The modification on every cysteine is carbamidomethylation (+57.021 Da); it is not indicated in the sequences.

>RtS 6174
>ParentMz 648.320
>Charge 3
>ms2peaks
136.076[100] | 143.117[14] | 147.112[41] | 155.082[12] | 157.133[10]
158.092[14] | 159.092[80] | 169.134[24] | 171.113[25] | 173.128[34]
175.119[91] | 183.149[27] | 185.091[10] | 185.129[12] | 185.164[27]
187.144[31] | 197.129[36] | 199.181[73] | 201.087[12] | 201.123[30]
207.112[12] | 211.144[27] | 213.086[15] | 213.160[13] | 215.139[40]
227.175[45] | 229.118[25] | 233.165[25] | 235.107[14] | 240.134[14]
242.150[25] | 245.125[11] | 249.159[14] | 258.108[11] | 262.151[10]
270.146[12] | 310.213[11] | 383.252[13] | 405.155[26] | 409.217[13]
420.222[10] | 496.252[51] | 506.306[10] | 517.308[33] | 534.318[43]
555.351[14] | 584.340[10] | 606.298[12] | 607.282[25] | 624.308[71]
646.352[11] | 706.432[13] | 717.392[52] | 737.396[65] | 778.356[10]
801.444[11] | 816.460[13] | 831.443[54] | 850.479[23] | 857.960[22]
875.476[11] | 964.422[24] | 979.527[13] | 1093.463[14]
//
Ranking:
1) KYQDWGWEILQSFSR 0.99
Modifications: none | Molecular formula: C91H127N23O25 | Protein's organism: Homo sapiens | Precursor neutral mass: 1941.938 Da | Order taken from the database: K1-Q3, D4-G6
Annotated peaks: 175.119 -> y1, 262.151 -> y2, 409.217 -> y3, 496.252 -> y4, 624.308 -> y5, 737.396 -> y6, 850.479 -> y7, 979.527 -> y8, 420.222 -> b3, 778.356 -> b6, 964.422 -> b7, 1093.463 -> b8, 158.092 -> y1-NH3, 245.125 -> y2-NH3, 606.298 -> y5-H2O, 607.282 -> y5-NH3, 136.076 -> immonium Y, 159.092 -> immonium W

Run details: Species: Homo sapiens. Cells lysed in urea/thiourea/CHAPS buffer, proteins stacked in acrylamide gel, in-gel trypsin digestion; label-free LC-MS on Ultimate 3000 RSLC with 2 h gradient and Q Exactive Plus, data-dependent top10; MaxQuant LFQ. The sample: strain: RT-112; material: cultured cells; genotype: empty vector control; health: urothelial carcinoma; medium: DMEM GlutaMAX with 10% fetal calf serum. Protein cleavage by trypsin. Spectra were acquired by HCD fragmentation.